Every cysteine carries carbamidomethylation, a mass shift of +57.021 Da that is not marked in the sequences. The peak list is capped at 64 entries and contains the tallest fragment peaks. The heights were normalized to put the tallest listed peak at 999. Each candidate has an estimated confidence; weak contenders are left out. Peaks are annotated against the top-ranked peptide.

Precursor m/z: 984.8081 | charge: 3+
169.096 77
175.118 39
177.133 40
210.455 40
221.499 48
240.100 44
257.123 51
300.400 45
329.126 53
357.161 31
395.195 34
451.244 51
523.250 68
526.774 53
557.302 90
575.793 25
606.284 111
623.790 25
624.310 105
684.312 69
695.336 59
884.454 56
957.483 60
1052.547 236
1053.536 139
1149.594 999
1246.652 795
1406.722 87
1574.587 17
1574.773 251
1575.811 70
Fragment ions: y1 +R 175.12; y5 557.30; y8 +QQA 884.45; y10 +PA 1052.55; y10(2+) 526.77; y11 +P 1149.59; y12 +P 1246.65; y15 +PAC 1574.77; b3 +QGA 257.12; b7 684.31; y13-17(2+) 695.34; b3-17 240.10; AP internal 169.10; PAC internal 329.13; PPAEQ internal 523.25
Peptide matches:
1. QGAAPVCPPAEQTAPACPPPAQQAPVGER, probability 0.90
Formula: C125H198N38O41S2
Precursor error: +0.2 ppm
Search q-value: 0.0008
Source protein: Uncharacterized protein (g.33585, A0A1B6ERD3)
Position in protein: 313-341

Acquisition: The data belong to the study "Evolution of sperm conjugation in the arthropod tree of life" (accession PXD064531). Experimental condition: organism: Cuerna striata; material: spermatostyles (pooled from several males); extract: SDS-PAGE gel slice, in-gel tryptic digest; fraction: gel slice 3. The sample was digested using trypsin. Recorded on Orbitrap Fusion Lumos.